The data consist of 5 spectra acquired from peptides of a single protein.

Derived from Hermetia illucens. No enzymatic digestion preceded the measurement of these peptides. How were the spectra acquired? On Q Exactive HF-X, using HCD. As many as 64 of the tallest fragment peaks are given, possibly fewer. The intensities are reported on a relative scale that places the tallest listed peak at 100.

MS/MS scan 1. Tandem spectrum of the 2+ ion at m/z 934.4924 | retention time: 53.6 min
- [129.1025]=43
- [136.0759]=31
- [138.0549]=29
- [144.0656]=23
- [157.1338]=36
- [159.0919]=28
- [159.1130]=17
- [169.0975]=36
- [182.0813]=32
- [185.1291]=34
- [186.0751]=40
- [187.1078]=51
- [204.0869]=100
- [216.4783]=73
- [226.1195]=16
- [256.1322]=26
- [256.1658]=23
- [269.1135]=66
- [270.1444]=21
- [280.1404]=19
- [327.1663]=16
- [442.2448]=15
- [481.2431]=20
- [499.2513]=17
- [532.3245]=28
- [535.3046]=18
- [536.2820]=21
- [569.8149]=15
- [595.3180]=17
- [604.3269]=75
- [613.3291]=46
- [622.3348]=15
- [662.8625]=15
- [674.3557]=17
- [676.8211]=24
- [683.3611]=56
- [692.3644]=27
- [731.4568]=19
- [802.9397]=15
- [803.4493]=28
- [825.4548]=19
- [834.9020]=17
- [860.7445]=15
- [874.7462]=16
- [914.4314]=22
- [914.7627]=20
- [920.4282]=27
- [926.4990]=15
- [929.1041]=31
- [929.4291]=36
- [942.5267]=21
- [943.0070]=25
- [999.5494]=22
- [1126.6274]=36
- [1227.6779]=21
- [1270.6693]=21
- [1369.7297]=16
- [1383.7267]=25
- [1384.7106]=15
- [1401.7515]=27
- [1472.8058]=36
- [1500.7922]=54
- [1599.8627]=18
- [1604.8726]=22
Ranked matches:
1) ASPATAVARTSLTSSVVSY - high, 99%
Peak labels:
- [129.1025]=43 (?)
- [136.0759]=31 (Y immonium)
- [138.0549]=29 (?)
- [144.0656]=23 (?)
- [157.1338]=36 (?)
- [159.0919]=28 (?)
- [159.1130]=17 (?)
- [169.0975]=36 (?)
- [182.0813]=32 (y1)
- [185.1291]=34 (?)
- [186.0751]=40 (?)
- [187.1078]=51 (?)
- [204.0869]=100 (?)
- [216.4783]=73 (?)
- [226.1195]=16 (?)
- [256.1322]=26 (b3)
- [256.1658]=23 (?)
- [269.1135]=66 (y2)
- [270.1444]=21 (internal-PAT)
- [280.1404]=19 (?)
- [327.1663]=16 (b4)
- [442.2448]=15 (?)
- [481.2431]=20 (b6-H2O)
- [499.2513]=17 (b6)
- [532.3245]=28 (?)
- [535.3046]=18 (?)
- [536.2820]=21 (y5-H2O)
- [569.8149]=15 (?)
- [595.3180]=17 (?)
- [604.3269]=75 (?)
- [613.3291]=46 (?)
- [622.3348]=15 (?)
- [662.8625]=15 (?)
- [674.3557]=17 (?)
- [676.8211]=24 (?)
- [683.3611]=56 (?)
- [692.3644]=27 (b15-H2O²⁺)
- [731.4568]=19 (?)
- [802.9397]=15 (?)
- [803.4493]=28 (?)
- [825.4548]=19 (b9)
- [834.9020]=17 (?)
- [860.7445]=15 (?)
- [874.7462]=16 (?)
- [914.4314]=22 (?)
- [914.7627]=20 (?)
- [920.4282]=27 (?)
- [926.4990]=15 (b10)
- [929.1041]=31 (?)
- [929.4291]=36 (?)
- [942.5267]=21 (?)
- [943.0070]=25 (?)
- [999.5494]=22 (?)
- [1126.6274]=36 (b12)
- [1227.6779]=21 (b13)
- [1270.6693]=21 (y12)
- [1369.7297]=16 (y13)
- [1383.7267]=25 (b15-H2O)
- [1384.7106]=15 (b15-NH3)
- [1401.7515]=27 (b15)
- [1472.8058]=36 (a16)
- [1500.7922]=54 (b16)
- [1599.8627]=18 (b17)
- [1604.8726]=22 (?)

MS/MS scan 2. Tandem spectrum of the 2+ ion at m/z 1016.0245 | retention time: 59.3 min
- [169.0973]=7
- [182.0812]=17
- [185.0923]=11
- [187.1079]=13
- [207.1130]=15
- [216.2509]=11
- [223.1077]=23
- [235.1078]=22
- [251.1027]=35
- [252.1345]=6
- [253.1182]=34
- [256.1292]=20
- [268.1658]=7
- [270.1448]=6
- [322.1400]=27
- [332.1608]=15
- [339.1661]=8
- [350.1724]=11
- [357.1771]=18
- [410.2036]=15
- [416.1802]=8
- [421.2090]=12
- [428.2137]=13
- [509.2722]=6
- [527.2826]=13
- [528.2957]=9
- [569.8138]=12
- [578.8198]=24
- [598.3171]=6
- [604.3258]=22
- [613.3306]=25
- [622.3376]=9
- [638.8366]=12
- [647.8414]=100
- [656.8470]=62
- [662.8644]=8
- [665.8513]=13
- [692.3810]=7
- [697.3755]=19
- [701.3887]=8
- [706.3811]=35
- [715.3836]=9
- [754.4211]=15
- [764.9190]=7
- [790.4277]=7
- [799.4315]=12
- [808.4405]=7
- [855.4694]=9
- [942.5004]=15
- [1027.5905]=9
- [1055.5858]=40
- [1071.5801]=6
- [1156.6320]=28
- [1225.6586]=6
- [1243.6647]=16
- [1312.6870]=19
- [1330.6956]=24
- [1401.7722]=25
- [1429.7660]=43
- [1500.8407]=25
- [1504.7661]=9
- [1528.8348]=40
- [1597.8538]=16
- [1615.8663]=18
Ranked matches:
1) SPATAVARTSLTSSVVSYAY - high, 99%
Peak labels:
- [169.0973]=7 (internal-PA)
- [182.0812]=17 (y1)
- [185.0923]=11 (b2)
- [187.1079]=13 (internal-SV)
- [207.1130]=15 (?)
- [216.2509]=11 (?)
- [223.1077]=23 (internal-SY-CO)
- [235.1078]=22 (y2-H2O)
- [251.1027]=35 (internal-SY)
- [252.1345]=6 (internal-PAT-H2O)
- [253.1182]=34 (y2)
- [256.1292]=20 (b3)
- [268.1658]=7 (?)
- [270.1448]=6 (internal-PAT)
- [322.1400]=27 (internal-SYA)
- [332.1608]=15 (internal-VSY-H2O)
- [339.1661]=8 (b4-H2O)
- [350.1724]=11 (internal-VSY)
- [357.1771]=18 (b4)
- [410.2036]=15 (b5-H2O)
- [416.1802]=8 (y3)
- [421.2090]=12 (internal-VSYA)
- [428.2137]=13 (b5)
- [509.2722]=6 (b6-H2O)
- [527.2826]=13 (b6)
- [528.2957]=9 (b11²⁺)
- [569.8138]=12 (b12-H2O²⁺)
- [578.8198]=24 (b12²⁺)
- [598.3171]=6 (b7)
- [604.3258]=22 (?)
- [613.3306]=25 (b13-H2O²⁺)
- [622.3376]=9 (b13²⁺)
- [638.8366]=12 (?)
- [647.8414]=100 (?)
- [656.8470]=62 (b14-H2O²⁺)
- [662.8644]=8 (?)
- [665.8513]=13 (b14²⁺)
- [692.3810]=7 (?)
- [697.3755]=19 (?)
- [701.3887]=8 (?)
- [706.3811]=35 (b15-H2O²⁺)
- [715.3836]=9 (b15²⁺)
- [754.4211]=15 (b8)
- [764.9190]=7 (b16²⁺)
- [790.4277]=7 (?)
- [799.4315]=12 (b17-H2O²⁺)
- [808.4405]=7 (b17²⁺)
- [855.4694]=9 (b9)
- [942.5004]=15 (b10)
- [1027.5905]=9 (a11)
- [1055.5858]=40 (b11)
- [1071.5801]=6 (?)
- [1156.6320]=28 (b12)
- [1225.6586]=6 (b13-H2O)
- [1243.6647]=16 (b13)
- [1312.6870]=19 (b14-H2O)
- [1330.6956]=24 (b14)
- [1401.7722]=25 (a15)
- [1429.7660]=43 (b15)
- [1500.8407]=25 (a16)
- [1504.7661]=9 (y14)
- [1528.8348]=40 (b16)
- [1597.8538]=16 (b17-H2O)
- [1615.8663]=18 (b17)

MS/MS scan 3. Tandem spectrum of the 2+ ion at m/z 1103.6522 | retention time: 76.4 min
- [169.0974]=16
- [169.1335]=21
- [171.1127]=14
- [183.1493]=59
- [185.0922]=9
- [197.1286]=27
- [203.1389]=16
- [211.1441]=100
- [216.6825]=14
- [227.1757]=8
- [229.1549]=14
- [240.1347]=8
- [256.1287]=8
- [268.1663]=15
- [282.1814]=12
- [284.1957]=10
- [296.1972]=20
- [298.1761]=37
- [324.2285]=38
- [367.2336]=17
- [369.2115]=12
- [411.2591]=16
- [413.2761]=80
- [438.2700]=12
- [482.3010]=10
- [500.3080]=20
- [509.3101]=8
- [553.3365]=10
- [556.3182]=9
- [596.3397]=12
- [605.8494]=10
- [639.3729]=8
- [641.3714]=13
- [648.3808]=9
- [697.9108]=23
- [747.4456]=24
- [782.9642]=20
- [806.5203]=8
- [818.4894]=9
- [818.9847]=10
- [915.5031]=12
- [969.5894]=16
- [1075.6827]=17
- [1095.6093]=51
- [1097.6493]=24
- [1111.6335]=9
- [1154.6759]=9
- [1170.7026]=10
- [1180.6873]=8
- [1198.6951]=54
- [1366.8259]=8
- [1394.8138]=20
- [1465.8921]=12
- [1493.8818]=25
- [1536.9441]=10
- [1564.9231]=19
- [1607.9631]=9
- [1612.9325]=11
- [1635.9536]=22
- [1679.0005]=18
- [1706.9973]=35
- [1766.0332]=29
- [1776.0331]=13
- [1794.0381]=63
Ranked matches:
1) GLLPVARVYGATPVVAAASPLLA - high, 99%
Peak labels:
- [169.0974]=16 (?)
- [169.1335]=21 (internal-PV-CO)
- [171.1127]=14 (b2)
- [183.1493]=59 (internal-LP-CO)
- [185.0922]=9 (internal-SP)
- [197.1286]=27 (internal-PV)
- [203.1389]=16 (y2)
- [211.1441]=100 (internal-LP)
- [216.6825]=14 (?)
- [227.1757]=8 (internal-LL)
- [229.1549]=14 (?)
- [240.1347]=8 (?)
- [256.1287]=8 (internal-ASP)
- [268.1663]=15 (internal-PVA)
- [282.1814]=12 (?)
- [284.1957]=10 (b3)
- [296.1972]=20 (internal-PVV)
- [298.1761]=37 (internal-TPV)
- [324.2285]=38 (internal-LLP)
- [367.2336]=17 (internal-PVVA)
- [369.2115]=12 (internal-ATPV)
- [411.2591]=16 (internal-SPLL)
- [413.2761]=80 (y4)
- [438.2700]=12 (internal-PVVAA)
- [482.3010]=10 (y5-H2O)
- [500.3080]=20 (y5)
- [509.3101]=8 (internal-PVVAAA)
- [553.3365]=10 (y6-H2O)
- [556.3182]=9 (?)
- [596.3397]=12 (?)
- [605.8494]=10 (?)
- [639.3729]=8 (b13-H2O²⁺)
- [641.3714]=13 (?)
- [648.3808]=9 (b13²⁺)
- [697.9108]=23 (b14²⁺)
- [747.4456]=24 (b15²⁺)
- [782.9642]=20 (b16²⁺)
- [806.5203]=8 (b8)
- [818.4894]=9 (b17²⁺)
- [818.9847]=10 (b17²⁺ isotope)
- [915.5031]=12 (?)
- [969.5894]=16 (b9)
- [1075.6827]=17 (?)
- [1095.6093]=51 (?)
- [1097.6493]=24 (b11)
- [1111.6335]=9 (?)
- [1154.6759]=9 (?)
- [1170.7026]=10 (a12)
- [1180.6873]=8 (y13)
- [1198.6951]=54 (b12)
- [1366.8259]=8 (a14)
- [1394.8138]=20 (b14)
- [1465.8921]=12 (a15)
- [1493.8818]=25 (b15)
- [1536.9441]=10 (?)
- [1564.9231]=19 (b16)
- [1607.9631]=9 (a17)
- [1612.9325]=11 (?)
- [1635.9536]=22 (b17)
- [1679.0005]=18 (a18)
- [1706.9973]=35 (b18)
- [1766.0332]=29 (a19)
- [1776.0331]=13 (?)
- [1794.0381]=63 (b19)

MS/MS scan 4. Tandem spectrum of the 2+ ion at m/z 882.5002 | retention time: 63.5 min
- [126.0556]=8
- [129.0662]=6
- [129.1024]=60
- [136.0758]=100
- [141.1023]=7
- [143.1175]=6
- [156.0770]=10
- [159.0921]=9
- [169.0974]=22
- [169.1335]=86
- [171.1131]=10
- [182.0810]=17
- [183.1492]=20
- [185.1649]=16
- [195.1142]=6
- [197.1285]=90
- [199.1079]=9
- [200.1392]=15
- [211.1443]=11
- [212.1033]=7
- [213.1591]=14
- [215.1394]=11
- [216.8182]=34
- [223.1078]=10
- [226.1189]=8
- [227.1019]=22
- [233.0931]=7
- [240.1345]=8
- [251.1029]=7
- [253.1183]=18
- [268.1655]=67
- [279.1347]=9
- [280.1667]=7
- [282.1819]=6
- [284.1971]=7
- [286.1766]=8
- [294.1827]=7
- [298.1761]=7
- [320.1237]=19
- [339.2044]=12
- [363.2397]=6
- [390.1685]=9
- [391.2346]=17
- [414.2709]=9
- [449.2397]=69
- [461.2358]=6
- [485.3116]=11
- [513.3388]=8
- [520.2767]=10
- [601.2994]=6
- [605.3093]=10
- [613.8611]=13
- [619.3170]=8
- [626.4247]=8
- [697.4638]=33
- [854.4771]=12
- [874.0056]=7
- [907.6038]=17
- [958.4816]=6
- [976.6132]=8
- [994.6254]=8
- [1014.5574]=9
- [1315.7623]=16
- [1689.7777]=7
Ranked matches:
1) IVAKTIAPISYSAPVAY - high, 99%
Peak labels:
- [126.0556]=8 (?)
- [129.0662]=6 (?)
- [129.1024]=60 (?)
- [136.0758]=100 (Y immonium)
- [141.1023]=7 (?)
- [143.1175]=6 (?)
- [156.0770]=10 (?)
- [159.0921]=9 (?)
- [169.0974]=22 (?)
- [169.1335]=86 (?)
- [171.1131]=10 (?)
- [182.0810]=17 (y1)
- [183.1492]=20 (?)
- [185.1649]=16 (a2)
- [195.1142]=6 (?)
- [197.1285]=90 (?)
- [199.1079]=9 (?)
- [200.1392]=15 (?)
- [211.1443]=11 (?)
- [212.1033]=7 (?)
- [213.1591]=14 (b2)
- [215.1394]=11 (?)
- [216.8182]=34 (?)
- [223.1078]=10 (?)
- [226.1189]=8 (?)
- [227.1019]=22 (?)
- [233.0931]=7 (?)
- [240.1345]=8 (?)
- [251.1029]=7 (?)
- [253.1183]=18 (y2)
- [268.1655]=67 (internal-APV)
- [279.1347]=9 (?)
- [280.1667]=7 (internal-PIS-H2O)
- [282.1819]=6 (internal-IAP)
- [284.1971]=7 (b3)
- [286.1766]=8 (internal-TIA)
- [294.1827]=7 (?)
- [298.1761]=7 (internal-PIS)
- [320.1237]=19 (?)
- [339.2044]=12 (internal-APVA)
- [363.2397]=6 (?)
- [390.1685]=9 (?)
- [391.2346]=17 (?)
- [414.2709]=9 (internal-AKTI)
- [449.2397]=69 (y4)
- [461.2358]=6 (?)
- [485.3116]=11 (?)
- [513.3388]=8 (b5)
- [520.2767]=10 (y5)
- [601.2994]=6 (?)
- [605.3093]=10 (?)
- [613.8611]=13 (b12-H2O²⁺)
- [619.3170]=8 (?)
- [626.4247]=8 (b6)
- [697.4638]=33 (b7)
- [854.4771]=12 (?)
- [874.0056]=7 (?)
- [907.6038]=17 (b9)
- [958.4816]=6 (?)
- [976.6132]=8 (b10-H2O)
- [994.6254]=8 (b10)
- [1014.5574]=9 (?)
- [1315.7623]=16 (b13)
- [1689.7777]=7 (?)

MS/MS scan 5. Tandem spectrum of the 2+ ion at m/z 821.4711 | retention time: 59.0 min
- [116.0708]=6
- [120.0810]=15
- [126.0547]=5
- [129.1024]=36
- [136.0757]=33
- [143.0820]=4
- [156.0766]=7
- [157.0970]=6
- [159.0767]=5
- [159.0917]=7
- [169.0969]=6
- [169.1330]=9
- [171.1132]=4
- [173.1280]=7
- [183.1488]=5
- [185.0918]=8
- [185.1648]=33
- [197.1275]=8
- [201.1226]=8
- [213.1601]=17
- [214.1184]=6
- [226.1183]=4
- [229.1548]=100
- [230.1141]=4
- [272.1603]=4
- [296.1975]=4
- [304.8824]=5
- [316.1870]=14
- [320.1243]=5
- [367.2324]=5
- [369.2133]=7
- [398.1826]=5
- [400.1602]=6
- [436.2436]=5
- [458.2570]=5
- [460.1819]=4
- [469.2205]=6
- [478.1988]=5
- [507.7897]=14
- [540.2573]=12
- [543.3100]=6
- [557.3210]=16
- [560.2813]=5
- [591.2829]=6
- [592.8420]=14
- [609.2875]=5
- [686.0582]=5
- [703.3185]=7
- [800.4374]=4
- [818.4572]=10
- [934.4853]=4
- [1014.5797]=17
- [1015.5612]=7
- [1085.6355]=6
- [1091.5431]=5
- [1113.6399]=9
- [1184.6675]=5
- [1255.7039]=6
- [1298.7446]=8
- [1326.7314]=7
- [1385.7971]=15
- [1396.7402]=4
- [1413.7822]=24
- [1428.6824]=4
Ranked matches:
1) VARVYGATPVVAAASPL - high, 99%
Peak labels:
- [116.0708]=6 (?)
- [120.0810]=15 (?)
- [126.0547]=5 (?)
- [129.1024]=36 (?)
- [136.0757]=33 (Y immonium)
- [143.0820]=4 (internal-AA)
- [156.0766]=7 (?)
- [157.0970]=6 (internal-SP-CO)
- [159.0767]=5 (internal-AS)
- [159.0917]=7 (?)
- [169.0969]=6 (?)
- [169.1330]=9 (internal-PV-CO)
- [171.1132]=4 (b2)
- [173.1280]=7 (?)
- [183.1488]=5 (?)
- [185.0918]=8 (internal-SP)
- [185.1648]=33 (?)
- [197.1275]=8 (internal-PV)
- [201.1226]=8 (?)
- [213.1601]=17 (?)
- [214.1184]=6 (internal-AAA)
- [226.1183]=4 (?)
- [229.1548]=100 (y2)
- [230.1141]=4 (internal-GAT)
- [272.1603]=4 (?)
- [296.1975]=4 (internal-PVV)
- [304.8824]=5 (?)
- [316.1870]=14 (y3)
- [320.1243]=5 (?)
- [367.2324]=5 (internal-PVVA)
- [369.2133]=7 (y4-H2O)
- [398.1826]=5 (?)
- [400.1602]=6 (?)
- [436.2436]=5 (?)
- [458.2570]=5 (y5)
- [460.1819]=4 (?)
- [469.2205]=6 (?)
- [478.1988]=5 (?)
- [507.7897]=14 (b10²⁺)
- [540.2573]=12 (?)
- [543.3100]=6 (?)
- [557.3210]=16 (b11²⁺)
- [560.2813]=5 (?)
- [591.2829]=6 (?)
- [592.8420]=14 (b12²⁺)
- [609.2875]=5 (?)
- [686.0582]=5 (?)
- [703.3185]=7 (?)
- [800.4374]=4 (b8-H2O)
- [818.4572]=10 (b8)
- [934.4853]=4 (?)
- [1014.5797]=17 (b10)
- [1015.5612]=7 (?)
- [1085.6355]=6 (?)
- [1091.5431]=5 (?)
- [1113.6399]=9 (b11)
- [1184.6675]=5 (b12)
- [1255.7039]=6 (b13)
- [1298.7446]=8 (?)
- [1326.7314]=7 (b14)
- [1385.7971]=15 (a15)
- [1396.7402]=4 (b15-NH3)
- [1413.7822]=24 (b15)
- [1428.6824]=4 (?)

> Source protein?
Larval cuticle protein A2B (HERILL_LOCUS7067, A0A7R8UNM4).

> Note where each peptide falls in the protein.
GLLPVARVYGATPVVAAASPLLA (18-40), VARVYGATPVVAAASPL (22-38), IVAKTIAPISYSAPVAY (139-155), ASPATAVARTSLTSSVVSY (156-174), SPATAVARTSLTSSVVSYAY (157-176).

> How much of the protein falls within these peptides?
They cover 61 of 176 residues (35%).